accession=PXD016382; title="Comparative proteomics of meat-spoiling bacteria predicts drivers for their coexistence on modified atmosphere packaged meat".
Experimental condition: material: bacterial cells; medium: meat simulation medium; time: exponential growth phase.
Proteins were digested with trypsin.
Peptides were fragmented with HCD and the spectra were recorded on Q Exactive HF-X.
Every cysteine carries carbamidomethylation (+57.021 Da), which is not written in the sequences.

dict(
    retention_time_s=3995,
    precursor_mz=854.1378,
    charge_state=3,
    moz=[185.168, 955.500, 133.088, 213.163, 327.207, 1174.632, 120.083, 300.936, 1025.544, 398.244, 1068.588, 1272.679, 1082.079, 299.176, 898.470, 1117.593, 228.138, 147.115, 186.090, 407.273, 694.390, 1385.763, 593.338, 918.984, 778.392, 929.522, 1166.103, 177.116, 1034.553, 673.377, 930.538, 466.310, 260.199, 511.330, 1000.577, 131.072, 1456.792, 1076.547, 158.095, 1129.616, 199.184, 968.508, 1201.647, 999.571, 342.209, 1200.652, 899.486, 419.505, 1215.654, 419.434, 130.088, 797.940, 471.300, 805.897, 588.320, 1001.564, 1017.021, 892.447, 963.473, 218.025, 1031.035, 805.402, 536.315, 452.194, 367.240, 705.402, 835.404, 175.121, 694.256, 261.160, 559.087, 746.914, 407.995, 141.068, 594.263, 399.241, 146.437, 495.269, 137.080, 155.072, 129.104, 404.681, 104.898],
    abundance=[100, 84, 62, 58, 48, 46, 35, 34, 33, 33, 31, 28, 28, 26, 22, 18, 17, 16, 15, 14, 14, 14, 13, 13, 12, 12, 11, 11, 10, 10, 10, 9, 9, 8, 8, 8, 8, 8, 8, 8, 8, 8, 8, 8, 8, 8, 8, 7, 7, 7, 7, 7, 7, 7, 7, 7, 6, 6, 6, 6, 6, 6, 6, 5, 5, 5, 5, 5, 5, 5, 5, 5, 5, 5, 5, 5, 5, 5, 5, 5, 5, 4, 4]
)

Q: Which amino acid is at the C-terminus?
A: Lysine, i.e. K.

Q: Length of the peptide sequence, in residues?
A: 24 amino acid residues.

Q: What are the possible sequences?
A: VLNALNVENHALGFLGGFTGEFIK
Certainty: confident, 99%
Next best: none in contention

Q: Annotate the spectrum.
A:
Imm-F 120.083
y1-H2O+ 129.104
y1-NH3+ 130.088
y1+ 147.115
int(NA-CO) 158.095
a2+ 185.168
int(NA) 186.090
b2+ 213.163
int(LN) 228.138
y2+ 260.199
int(LNA) 299.176
b3+ 327.207
b4+ 398.244
y3+ 407.273
int(ENHA) 452.194
b5+ 511.330
y4+ 536.315
b11++ 588.320
y5+ 593.338
b13++ 673.377
y6+ 694.390
b14++ 746.914
y8+ 898.470
y17++ 918.984
y9+ 955.500
y18++ 968.508
y19-NH3++ 1017.021
y19++ 1025.544
y10+ 1068.588
y20++ 1082.079
y21++ 1117.593
y22-NH3++ 1166.103
y22++ 1174.632
y11+ 1215.654
y12+ 1272.679
y13+ 1385.763
y14+ 1456.792